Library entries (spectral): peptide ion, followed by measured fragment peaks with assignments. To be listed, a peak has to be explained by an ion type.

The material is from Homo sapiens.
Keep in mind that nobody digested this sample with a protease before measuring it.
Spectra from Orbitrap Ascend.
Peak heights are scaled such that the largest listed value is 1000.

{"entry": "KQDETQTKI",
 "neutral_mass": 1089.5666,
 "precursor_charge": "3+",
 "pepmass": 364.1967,
 "mzs": [212.103,212.139,230.114,230.150,239.151,240.134,243.170,257.161,260.197,340.198,343.235,354.178,355.161,358.209,361.245,372.188,373.136,471.293,472.276,483.220,484.202,489.303,501.231,584.268,602.277],
 "intensities": [153,182,75,556,124,237,81,131,430,129,64,149,326,85,493,550,106,316,1000,123,150,146,436,305,75],
 "ann": ["int(TQ-H2O)","int(TK-H2O)","int(TQ)","int(TK)","b2-H2O","b2-NH3","y2-NH3","b2","y2","int(QTK-H2O)","y3-H2O","b3-H2O","b3-NH3","int(QTK)","y3","b3","int(QDE)","y4-H2O","y4-NH3","b4-H2O","b4-NH3","y4","b4","b5-H2O","b5"]}
Conf.: 0.99

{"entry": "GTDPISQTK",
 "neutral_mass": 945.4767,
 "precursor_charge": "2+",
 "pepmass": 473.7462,
 "mzs": [129.102,131.082,141.066,147.113,248.161,256.093,394.713,426.236,463.251,673.389,788.415],
 "intensities": [287,64,129,120,42,122,83,37,162,1000,202],
 "ann": ["y1-H2O","a2","b2-H2O","y1","y2","b3-H2O","y7++","int(PISQ)","y4","y6","y7"]}
Conf.: 0.99